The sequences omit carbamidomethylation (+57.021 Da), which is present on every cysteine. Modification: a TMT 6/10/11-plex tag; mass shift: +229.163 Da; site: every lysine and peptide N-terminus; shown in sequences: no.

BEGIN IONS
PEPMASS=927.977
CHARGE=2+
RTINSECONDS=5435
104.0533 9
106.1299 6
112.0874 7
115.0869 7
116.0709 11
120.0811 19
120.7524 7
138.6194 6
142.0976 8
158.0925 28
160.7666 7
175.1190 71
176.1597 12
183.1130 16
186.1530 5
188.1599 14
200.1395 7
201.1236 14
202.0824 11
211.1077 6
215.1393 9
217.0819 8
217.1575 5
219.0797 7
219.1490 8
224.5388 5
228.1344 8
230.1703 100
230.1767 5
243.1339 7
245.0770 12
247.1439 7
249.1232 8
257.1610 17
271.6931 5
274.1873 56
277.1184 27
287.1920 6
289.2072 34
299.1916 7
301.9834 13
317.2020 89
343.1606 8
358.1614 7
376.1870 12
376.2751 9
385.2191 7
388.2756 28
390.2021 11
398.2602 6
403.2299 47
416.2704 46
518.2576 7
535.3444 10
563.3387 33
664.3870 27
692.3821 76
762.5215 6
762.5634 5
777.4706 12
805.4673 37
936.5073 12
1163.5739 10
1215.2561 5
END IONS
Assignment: SVFEIMSSNLDEVR
Match confidence: 99%
PTMs: only the fixed ones | Chemical formula: C77[13C]4H132N19[15N]O27S | Theoretical neutral mass: 1853.9396 Da | Share of listed intensity explained: 83% | Protein match: Armadillo repeat-containing protein 6 homolog (CG5721, Q7K486) | Position in protein: 291-304 | Organism: Drosophila melanogaster | Precursor neutral mass: 1853.939 Da
Fragment assignments:
175.1190: y1
274.1873: y2
403.2299: y3
518.2576: y4
1163.5739: y10
317.2020: b1
416.2704: b2
563.3387: b3
692.3821: b4
805.4673: b5
936.5073: b6
158.0925: y1-NH3
257.1610: y2-NH3
385.2191: y3-H2O
398.2602: b2-H2O
289.2072: a1
388.2756: a2
535.3444: a3
664.3870: a4
777.4706: a5
200.1395: internal NL-CO
202.0824: internal SN
215.1393: internal EI-CO
217.0819: internal DE-CO
219.0797: internal MS
219.1490: internal VF-CO
228.1344: internal NL
243.1339: internal EI
245.0770: internal DE
247.1439: internal VF
249.1232: internal FE-CO
277.1184: internal FE
343.1606: internal NLD
358.1614: internal LDE
376.1870: internal VFE
390.2021: internal FEI
104.0533: immonium M
112.0874: immonium R-NH3
120.0811: immonium F
230.1703: intact tag

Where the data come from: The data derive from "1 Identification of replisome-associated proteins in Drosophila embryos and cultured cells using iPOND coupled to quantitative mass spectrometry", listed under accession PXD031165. Sample organism: Drosophila melanogaster. Sample details: material: whole embryos; time: 3-5 h after egg laying (post-MZT); extract: iPOND streptavidin pull-down of EdU-labelled nascent chromatin; multiplexed conditions: EdU pulse and thymidine chase replicates. The proteins had been digested by trypsin. Fragmentation used: HCD.